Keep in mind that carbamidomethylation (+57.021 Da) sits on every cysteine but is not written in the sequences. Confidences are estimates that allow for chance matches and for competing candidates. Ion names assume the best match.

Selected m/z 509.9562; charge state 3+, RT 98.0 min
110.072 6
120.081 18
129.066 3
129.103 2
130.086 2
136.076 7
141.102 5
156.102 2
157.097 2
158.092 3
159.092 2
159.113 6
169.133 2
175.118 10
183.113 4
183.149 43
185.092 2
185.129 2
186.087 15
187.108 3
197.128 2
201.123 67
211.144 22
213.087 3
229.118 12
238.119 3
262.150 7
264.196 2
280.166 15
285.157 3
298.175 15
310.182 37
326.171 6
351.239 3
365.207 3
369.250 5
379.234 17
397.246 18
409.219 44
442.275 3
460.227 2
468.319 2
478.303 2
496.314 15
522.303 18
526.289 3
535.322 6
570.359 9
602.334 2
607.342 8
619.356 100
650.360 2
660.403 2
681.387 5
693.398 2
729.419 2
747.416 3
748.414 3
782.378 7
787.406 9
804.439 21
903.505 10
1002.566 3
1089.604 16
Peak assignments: 175.118 [y1 +R], 262.150 [y2 +S], 409.219 [y3 +F], 522.303 [y4 +I], 619.356 [y5 +P], 310.182 [y5(2+)], 747.416 [y6 +Q], 804.439 [y7 +G], 903.505 [y8 +V], 1002.566 [y9 +V], 1089.604 [y10 +S], 229.118 [b2 +DL], 326.171 [b3 +P], 526.289 [b5 +LS], 158.092 [y1-17], 602.334 [y5-17], 365.207 [y6-18(2+)], 787.406 [y7-17], 607.342 [b6-18], 201.123 [a2], 298.175 [a3], 129.103 [internal VG-28], 157.097 [internal VG], 159.113 [internal SV-28], 183.149 [internal LP-28], 186.087 [internal GQ], 187.108 [internal SV], 211.144 [internal LP], 285.157 [internal VGQ], 397.246 [internal PLSV], 496.314 [internal PLSVV], 120.081 [F immonium]
Rank 1: DLPLSVVGQPIFSR
Confidence: firm, 99%
PTMs: none
Theoretical neutral mass: 1526.8457 Da
Matched intensity: 80%
Bonds covered: 12 of 13
Residues the ladder does not order: D1-L2

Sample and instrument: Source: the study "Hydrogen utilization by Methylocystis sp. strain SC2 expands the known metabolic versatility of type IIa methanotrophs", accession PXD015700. Derived from Methylocystis hydrogenophila. Sample details: strain: SC2; material: cells. Peptides were generated by digestion with trypsin. Instrument = Q Exactive.